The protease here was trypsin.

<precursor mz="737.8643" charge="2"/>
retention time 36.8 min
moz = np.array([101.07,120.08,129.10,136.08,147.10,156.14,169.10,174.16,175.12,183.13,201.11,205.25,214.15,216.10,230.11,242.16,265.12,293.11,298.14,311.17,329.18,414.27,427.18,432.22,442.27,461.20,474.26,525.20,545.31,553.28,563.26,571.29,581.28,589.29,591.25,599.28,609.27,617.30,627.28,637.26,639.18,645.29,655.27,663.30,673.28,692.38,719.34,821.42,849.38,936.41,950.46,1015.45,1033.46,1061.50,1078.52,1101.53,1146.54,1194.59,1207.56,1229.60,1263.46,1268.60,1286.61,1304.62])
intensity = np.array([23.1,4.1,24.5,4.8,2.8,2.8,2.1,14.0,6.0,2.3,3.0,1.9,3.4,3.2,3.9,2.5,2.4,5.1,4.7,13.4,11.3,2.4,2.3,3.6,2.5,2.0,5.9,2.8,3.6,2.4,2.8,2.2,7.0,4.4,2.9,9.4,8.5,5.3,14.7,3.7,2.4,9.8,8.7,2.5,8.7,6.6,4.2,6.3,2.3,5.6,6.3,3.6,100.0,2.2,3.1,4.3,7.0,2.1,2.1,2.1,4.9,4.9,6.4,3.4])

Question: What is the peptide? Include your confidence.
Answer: LSQIPSMEDAIDR
Probability: 99%

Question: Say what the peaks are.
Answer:
mz,ion
1033.46,y9
101.07,imm. Q
311.17,b3-H2O
329.18,b3
1146.54,y10
175.12,y1
474.26,y4
936.41,y8
589.29,y5
1015.45,y9-H2O
442.27,b4
414.27,a4
849.38,y7
571.29,y5-H2O